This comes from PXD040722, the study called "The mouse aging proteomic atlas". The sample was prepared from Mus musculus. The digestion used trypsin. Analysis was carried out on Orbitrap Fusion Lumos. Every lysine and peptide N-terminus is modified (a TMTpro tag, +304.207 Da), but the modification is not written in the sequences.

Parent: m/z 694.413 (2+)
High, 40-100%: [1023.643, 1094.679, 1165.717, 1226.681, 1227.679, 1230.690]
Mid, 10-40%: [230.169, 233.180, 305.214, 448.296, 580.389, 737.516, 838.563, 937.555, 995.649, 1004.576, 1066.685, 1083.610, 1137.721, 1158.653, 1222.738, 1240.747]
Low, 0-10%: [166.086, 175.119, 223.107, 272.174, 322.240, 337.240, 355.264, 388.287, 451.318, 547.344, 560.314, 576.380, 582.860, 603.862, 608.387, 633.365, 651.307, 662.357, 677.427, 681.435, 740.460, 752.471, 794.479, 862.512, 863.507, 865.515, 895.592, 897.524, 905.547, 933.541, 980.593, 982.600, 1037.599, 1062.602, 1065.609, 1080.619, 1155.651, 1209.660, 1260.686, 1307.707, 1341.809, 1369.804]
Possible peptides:
1) KTGQAAGF 99%
Mods: only the fixed ones
Formula: C50[13C]14H104N12[15N]4O17
Explained intensity: 44%
Bond coverage: 7 of 7
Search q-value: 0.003
Taxon: Mus musculus
Specificity: one end was not made by the enzyme
Order not shown by the fragments: none
Peak annotations: 166.086 (y(1)+) | 223.107 (y(2)+) | 305.214 (intact tag) | 651.307 (y(7)+) | 737.516 (b(1)+) | 838.563 (b(2)+) | 895.592 (b(3)+) | 995.649 (a(4)+) | 1023.643 (b(4)+) | 1066.685 (a(5)+) | 1094.679 (b(5)+) | 1137.721 (a(6)+) | 1165.717 (b(6)+) | 1222.738 (b(7)+)